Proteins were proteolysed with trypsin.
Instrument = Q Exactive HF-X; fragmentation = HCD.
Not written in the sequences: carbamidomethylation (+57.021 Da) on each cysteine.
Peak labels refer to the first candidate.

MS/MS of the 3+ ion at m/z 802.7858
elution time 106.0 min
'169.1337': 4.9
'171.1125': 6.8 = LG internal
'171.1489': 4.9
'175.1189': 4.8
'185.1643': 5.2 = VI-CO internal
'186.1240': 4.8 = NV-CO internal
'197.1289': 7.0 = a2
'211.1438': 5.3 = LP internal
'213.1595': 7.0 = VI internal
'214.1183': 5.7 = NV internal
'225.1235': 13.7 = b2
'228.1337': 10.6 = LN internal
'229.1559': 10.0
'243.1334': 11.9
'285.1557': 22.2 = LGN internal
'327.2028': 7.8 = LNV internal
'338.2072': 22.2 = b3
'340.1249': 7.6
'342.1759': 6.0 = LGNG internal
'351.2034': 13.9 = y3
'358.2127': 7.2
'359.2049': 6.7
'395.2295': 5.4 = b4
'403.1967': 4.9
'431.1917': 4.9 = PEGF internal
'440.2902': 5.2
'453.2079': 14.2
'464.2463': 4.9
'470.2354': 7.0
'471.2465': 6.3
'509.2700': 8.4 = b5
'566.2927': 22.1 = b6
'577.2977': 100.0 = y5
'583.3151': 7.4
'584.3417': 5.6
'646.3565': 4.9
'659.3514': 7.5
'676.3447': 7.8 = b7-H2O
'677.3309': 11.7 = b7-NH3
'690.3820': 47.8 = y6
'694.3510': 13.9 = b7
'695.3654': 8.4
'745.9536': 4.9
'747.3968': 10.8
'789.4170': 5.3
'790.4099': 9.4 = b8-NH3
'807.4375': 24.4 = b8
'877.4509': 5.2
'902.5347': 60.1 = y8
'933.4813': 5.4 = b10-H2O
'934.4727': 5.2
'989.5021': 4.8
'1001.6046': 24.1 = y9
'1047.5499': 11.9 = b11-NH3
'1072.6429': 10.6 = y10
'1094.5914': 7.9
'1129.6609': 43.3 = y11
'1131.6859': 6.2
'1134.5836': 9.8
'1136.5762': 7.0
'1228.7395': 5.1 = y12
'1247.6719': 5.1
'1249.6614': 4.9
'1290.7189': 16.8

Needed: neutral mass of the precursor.
The neutral mass is 2405.336 Da, from (m/z − 1.00728) × 3.

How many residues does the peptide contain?
Peptide length = 24 residues.

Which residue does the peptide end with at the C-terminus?
K, lysine.

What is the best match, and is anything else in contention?
  (pyro)-QILGNGQLSGLNVGAVVILPEGFK, probability 99%